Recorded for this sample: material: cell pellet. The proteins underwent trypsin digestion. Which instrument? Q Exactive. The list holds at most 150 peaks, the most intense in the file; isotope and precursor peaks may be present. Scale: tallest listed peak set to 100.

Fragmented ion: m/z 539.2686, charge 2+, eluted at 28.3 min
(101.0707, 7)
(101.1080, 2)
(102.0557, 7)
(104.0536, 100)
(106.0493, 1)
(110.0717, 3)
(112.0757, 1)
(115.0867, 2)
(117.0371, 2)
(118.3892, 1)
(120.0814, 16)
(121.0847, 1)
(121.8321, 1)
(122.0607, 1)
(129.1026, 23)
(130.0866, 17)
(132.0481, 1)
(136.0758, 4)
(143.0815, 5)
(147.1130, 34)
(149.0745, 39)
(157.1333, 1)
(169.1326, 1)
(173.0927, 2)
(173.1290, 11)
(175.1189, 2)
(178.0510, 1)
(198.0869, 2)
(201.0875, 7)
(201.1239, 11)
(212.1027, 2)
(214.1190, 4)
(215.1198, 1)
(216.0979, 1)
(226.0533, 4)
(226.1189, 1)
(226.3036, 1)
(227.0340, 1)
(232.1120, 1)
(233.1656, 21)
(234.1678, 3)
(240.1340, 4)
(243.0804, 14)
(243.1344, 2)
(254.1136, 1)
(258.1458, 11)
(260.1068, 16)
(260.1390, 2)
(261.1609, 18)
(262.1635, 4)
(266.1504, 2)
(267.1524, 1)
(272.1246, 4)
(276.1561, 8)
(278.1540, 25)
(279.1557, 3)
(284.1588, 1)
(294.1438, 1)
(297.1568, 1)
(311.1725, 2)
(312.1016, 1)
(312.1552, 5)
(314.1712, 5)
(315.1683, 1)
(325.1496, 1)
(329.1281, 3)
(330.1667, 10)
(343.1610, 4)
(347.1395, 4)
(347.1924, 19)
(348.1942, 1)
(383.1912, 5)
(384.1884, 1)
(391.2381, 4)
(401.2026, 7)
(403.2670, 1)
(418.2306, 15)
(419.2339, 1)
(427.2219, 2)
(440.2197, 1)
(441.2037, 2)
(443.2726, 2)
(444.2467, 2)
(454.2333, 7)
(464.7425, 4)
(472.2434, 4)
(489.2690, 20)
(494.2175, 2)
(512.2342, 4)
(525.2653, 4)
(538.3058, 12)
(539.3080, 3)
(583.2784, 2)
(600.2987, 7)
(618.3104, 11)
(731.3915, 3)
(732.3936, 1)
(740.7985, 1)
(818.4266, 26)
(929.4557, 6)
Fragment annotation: 147.11: y1 +K, 276.16: y2 +E, 347.19: y3 +A, 418.23: y4 +A, 489.27: y5 +A, 618.31: y6 +E, 731.39: y7 +L, 818.43: y8 +S, 260.11: b2 +MQ, 347.14: b3 +S, 129.10: y1-H2O, 130.09: y1-NH3, 258.15: y2-H2O, 330.17: y3-NH3, 401.20: y4-NH3, 472.24: y5-NH3, 600.30: y6-H2O, 929.46: y9-NH3, 464.74: y9-H2O^2, 243.08: b2-NH3, 329.13: b3-H2O, 232.11: a2, 115.09: internal AA-CO, 143.08: internal AA, 173.09: internal EA-CO, 173.13: internal SL-CO, 198.09: internal QS-H2O, 201.09: internal EA, 201.12: internal SL, 214.12: internal AAA, 216.10: internal QS, 243.13: internal LE, 254.11: internal EAA-H2O, 272.12: internal EAA, 314.17: internal LEA, 343.16: internal EAAA, 101.07: Imm-Q, 101.11: Imm-K, 102.06: Imm-E, 104.05: Imm-M, 215.12: internal AAA+i, 348.19: y3+i, 419.23: y4+i, 732.39: y7+i
Potential peptides:
1. MQSLEAAAEK: 99%
Mods: none
Calculated monoisotopic mass: 1076.5172 Da
Neutral mass: 1076.523 Da
Order taken from the database: M1-Q2